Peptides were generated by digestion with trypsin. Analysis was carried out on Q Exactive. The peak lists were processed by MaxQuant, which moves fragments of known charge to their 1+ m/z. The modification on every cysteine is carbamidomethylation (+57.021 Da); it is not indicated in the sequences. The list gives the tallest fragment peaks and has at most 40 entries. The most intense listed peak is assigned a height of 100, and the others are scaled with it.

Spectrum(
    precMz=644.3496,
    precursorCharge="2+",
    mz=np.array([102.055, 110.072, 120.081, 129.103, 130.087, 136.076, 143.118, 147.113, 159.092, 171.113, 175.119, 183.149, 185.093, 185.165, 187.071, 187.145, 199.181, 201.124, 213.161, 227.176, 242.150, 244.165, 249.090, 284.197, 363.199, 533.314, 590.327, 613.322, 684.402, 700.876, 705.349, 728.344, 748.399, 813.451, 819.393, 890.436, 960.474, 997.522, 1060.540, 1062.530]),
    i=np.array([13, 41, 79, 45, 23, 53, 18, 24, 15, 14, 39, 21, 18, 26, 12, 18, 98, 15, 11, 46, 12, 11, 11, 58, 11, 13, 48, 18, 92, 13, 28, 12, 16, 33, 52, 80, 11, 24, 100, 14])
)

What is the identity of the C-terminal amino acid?
The residue is arginine (R).

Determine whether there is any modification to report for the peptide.
Yes, the peptide bears oxidation on M4.

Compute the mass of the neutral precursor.
Result 1286.685 Da; calc: (m/z − 1.00728) × 2.

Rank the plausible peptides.
LLTM(ox)EPIDIAR
P(correct): 0.99

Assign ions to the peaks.
102.055 imm E, 175.119 y_1, 199.181 a_2, 227.176 b_2, 684.402 y_6, 813.451 y_7, 960.474 y_8